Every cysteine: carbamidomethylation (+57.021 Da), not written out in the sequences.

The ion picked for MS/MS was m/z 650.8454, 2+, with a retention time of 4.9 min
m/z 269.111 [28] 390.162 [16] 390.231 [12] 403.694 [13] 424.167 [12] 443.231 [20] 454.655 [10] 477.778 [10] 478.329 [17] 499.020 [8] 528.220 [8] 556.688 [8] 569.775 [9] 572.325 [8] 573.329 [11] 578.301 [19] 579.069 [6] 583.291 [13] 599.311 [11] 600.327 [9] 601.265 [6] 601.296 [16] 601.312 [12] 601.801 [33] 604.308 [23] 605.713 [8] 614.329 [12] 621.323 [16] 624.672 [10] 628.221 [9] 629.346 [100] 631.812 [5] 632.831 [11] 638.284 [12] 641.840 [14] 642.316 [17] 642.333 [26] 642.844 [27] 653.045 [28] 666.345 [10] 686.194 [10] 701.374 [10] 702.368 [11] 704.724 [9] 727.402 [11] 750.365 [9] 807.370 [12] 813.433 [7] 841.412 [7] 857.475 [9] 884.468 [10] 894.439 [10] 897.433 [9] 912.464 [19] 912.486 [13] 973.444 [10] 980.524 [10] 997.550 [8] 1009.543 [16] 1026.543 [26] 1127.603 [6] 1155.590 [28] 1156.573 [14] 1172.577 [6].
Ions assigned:
701.374 y7
857.475 y8 +R
600.327 b5
841.412 b8 +PGS
912.464 b9 +A
583.291 b5-NH3
894.439 b9-H2O
641.840 p-H2O++
642.333 p-NH3++
Putative peptide: GTK(carb)NRPGSALEK, probability 0.25 / (carb)-GTKNRPGSALEK, probability 0.10 / anything else, probability 0.65
Measured neutral mass: 1299.676 Da

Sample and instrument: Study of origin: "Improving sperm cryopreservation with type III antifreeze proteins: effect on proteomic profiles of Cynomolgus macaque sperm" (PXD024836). The sample: organism: Macaca fascicularis; material: sperm. Cleaved with trypsin. MS/MS acquired on timsTOF Pro.